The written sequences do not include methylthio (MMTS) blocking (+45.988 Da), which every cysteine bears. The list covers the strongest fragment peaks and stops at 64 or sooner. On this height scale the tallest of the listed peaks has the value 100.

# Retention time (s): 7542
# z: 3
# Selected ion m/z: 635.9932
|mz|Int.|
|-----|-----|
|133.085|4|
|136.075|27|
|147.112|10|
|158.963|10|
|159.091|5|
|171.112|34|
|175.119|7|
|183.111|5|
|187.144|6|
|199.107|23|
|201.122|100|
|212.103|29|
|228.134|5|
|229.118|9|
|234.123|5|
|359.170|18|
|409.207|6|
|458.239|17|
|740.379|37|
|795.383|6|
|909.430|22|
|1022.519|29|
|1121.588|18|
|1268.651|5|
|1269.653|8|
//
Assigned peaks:
147.11: y1 +K
409.21: y3 +FD
795.38: y6 +EEK
909.43: y7 +N
1022.52: y8 +I
1121.59: y9 +V
1268.65: y10 +F
740.38: y12^2+ +PN
229.12: b2 +DL
201.12: a2
171.11: internal PT-CO
199.11: internal PT
212.10: internal PN
228.13: internal IN
359.17: internal PNF
458.24: internal PNFV
1269.65: y10 M+1
Assignment: DLPTPNFVINEEKFDK (confident)
Modified residues: none
Molecular formula: C87H132N20O28
Theoretical neutral mass: 1904.9520 Da
Share of listed intensity explained: 84%
Cleavages seen: 9 of 15
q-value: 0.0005
Residues the ladder does not order: D1-L2, P3-T4, P5-N6, E11-K13, F14-D15

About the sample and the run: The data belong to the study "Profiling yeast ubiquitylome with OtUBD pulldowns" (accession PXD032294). The specimen is from Saccharomyces cerevisiae. The sample: material: whole cell lysate, affinity pulldown eluate; medium: YPD; time: mid-exponential phase. Digested with trypsin. Mass spectrometer used: Q Exactive.